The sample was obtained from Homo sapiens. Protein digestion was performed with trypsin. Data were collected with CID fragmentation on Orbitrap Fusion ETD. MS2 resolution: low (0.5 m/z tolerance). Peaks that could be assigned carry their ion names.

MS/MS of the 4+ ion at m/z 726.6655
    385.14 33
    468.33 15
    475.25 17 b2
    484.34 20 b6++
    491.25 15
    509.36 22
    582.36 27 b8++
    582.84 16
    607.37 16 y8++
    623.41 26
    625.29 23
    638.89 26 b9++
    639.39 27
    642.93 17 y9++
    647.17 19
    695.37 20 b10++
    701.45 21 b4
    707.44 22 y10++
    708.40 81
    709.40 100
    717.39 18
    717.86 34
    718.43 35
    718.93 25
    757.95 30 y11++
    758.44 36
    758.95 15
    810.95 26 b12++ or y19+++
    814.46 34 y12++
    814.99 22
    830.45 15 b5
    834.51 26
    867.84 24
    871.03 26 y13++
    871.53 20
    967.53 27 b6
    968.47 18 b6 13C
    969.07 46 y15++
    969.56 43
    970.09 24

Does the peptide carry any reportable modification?
Yes, an iTRAQ 8-plex tag on the N-terminus and an iTRAQ 8-plex tag on K18.

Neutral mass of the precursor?
The m/z less the proton mass (1.00728), all multiplied by 4, is 2902.633 Da.

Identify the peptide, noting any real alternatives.
[+304.2054]-VAPEEHPVLLTEAPLNPK[+304.2054]ANR
Conf.: very high
Could also be: none